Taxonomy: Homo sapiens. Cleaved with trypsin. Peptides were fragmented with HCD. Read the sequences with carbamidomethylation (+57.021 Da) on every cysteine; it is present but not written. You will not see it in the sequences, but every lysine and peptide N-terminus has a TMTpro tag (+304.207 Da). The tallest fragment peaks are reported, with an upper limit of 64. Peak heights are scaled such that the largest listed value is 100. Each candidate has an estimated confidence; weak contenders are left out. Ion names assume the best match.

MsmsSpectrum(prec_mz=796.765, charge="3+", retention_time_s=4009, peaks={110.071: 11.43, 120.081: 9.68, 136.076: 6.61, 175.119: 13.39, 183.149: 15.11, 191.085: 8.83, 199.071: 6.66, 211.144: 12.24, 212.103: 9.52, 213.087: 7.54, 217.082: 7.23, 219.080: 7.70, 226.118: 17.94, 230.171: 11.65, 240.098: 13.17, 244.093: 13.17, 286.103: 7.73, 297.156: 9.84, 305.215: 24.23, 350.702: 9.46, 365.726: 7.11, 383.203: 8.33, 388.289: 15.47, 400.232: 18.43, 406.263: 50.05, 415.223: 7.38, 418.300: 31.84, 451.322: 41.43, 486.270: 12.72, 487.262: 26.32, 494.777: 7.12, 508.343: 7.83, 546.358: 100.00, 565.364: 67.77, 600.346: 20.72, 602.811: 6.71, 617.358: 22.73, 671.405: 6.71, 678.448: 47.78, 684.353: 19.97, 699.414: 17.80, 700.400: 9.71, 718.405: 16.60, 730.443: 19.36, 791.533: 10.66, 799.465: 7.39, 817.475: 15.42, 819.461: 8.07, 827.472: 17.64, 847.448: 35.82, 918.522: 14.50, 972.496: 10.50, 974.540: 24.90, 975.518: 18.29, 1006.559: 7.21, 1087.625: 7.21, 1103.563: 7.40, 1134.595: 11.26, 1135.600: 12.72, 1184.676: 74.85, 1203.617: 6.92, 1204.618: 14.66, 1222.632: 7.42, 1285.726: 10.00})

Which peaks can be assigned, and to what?
120.081 = Imm-F | 175.119 = y1 | 305.215 = whole tag | 383.203 = y3-NH3 | 400.232 = y3 | 406.263 = b1 | 486.270 = int PLFQ | 487.262 = y4 | 600.346 = y5 | 617.358 = b3 | 699.414 = y6 | 700.400 = b4-H2O | 718.405 = b4 | 827.472 = y7 | 847.448 = b5 | 974.540 = y8 | 1087.625 = y9 | 1103.563 = b7 | 1184.676 = y10 | 1204.618 = b8 | 1285.726 = y11

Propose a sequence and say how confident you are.
* TPNTEQQTPLFQVISPQR, 0.99

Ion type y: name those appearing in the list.
y1, y3, y4, y5, y6, y7, y8, y9, y10 and y11.

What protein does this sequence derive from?
mRNA-decapping enzyme 1B (DCP1B, Q8IZD4), residues 497 to 514.

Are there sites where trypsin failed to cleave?
None.

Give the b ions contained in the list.
b1, b3, b4, b5, b7 and b8.